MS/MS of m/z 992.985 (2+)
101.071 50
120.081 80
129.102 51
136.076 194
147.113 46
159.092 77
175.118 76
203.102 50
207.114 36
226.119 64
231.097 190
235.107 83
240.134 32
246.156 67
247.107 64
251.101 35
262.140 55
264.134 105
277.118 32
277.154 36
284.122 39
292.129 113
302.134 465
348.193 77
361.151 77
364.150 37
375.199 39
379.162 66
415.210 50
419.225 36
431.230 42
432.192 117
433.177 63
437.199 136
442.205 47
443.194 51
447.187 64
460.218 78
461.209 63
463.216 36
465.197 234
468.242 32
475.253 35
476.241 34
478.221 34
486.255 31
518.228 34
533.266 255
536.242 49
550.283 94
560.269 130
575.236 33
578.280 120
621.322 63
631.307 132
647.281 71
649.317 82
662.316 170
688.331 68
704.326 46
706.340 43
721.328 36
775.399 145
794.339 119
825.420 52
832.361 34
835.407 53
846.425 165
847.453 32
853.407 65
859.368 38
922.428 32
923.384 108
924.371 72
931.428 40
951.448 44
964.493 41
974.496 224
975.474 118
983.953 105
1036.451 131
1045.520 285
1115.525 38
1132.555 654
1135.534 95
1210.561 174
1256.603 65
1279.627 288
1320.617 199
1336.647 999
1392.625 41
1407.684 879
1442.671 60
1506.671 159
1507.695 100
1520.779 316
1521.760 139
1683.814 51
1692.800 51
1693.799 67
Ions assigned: 175.118 y1, 246.156 y2, 375.199 y3, 476.241 y4, 533.266 y5, 662.316 y6, 775.399 y7, 846.425 y8, 974.496 y9, 1045.520 y10, 1132.555 y11, 1279.627 y12, 1336.647 y13, 1407.684 y14, 1520.779 y15, 1683.814 y16, 231.097 b2, 302.134 b3, 465.197 b4, 578.280 b5, 649.317 b6, 706.340 b7, 853.407 b8, 1210.561 b12, 1115.525 y11-NH3, 284.122 b3-H2O, 447.187 b4-H2O, 560.269 b5-H2O, 631.307 b6-H2O, 688.331 b7-H2O, 922.428 b9-H2O, 203.102 a2, 437.199 a4, 550.283 a5, 621.322 a6, 207.114 AY-CO internal, 235.107 AY internal, 277.154 YL internal, 292.129 GFS internal, 348.193 AYL internal, 364.150 EAY internal, 419.225 AYLA internal, 101.071 imm. Q, 120.081 imm. F, 136.076 imm. Y
Best candidate: TEAYLAGFSAQALEGTEAR - very high, 99%
PTMs: none; Formula: C86H133N23O31; Explained intensity: 68%; Cleavages seen: 17 of 18; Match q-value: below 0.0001; Observed mass: 1983.955 Da; Residues whose order the peaks leave open: T1-E2

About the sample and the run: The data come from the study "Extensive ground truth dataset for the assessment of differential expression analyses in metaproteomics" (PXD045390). The proteins had been digested by trypsin. Fragment spectra were generated by HCD and measured on Orbitrap Exploris 480.